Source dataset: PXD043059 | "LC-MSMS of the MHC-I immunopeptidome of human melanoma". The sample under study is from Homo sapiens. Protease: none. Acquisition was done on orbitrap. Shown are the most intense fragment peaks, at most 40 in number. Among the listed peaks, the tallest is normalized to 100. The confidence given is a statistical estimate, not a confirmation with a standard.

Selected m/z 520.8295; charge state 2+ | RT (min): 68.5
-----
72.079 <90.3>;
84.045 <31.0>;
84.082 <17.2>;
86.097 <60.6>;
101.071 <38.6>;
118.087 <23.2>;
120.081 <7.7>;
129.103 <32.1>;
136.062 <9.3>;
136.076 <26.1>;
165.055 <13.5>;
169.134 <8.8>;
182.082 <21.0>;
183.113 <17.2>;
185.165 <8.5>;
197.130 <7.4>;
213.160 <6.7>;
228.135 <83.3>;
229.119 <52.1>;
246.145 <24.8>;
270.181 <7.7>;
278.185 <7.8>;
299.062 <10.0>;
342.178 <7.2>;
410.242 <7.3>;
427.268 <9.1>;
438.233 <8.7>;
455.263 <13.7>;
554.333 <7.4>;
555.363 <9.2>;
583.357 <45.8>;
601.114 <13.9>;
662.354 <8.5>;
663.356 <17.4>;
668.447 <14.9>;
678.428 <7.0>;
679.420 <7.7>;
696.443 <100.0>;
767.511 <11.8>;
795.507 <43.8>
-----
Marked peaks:
mz,ion
118.087,y1 +V
246.145,y2 +Q
427.268,b4
583.357,b6 +GV
696.443,b7 +L
795.507,b8 +V
228.135,y2-H2O
229.119,y2-NH3
410.242,b4-NH3
678.428,b7-H2O
679.420,b7-NH3
555.363,a6
668.447,a7
767.511,a8
185.165,internal-VL-CO
213.160,internal-VL
270.181,internal-GVL
342.178,internal-GQGV
72.079,imm. V
84.045,imm. Q-NH3
84.082,imm. K-NH3
86.097,imm. L/I
101.071,imm. Q
Top hit: KLGQGVLVQV (almost certain)
Modified residues: none
Elemental formula: C47H85N13O13
Explained intensity: 75%
Precursor neutral mass: 1039.644 Da
Stretches of unproven order: K1-Q4, G5-V6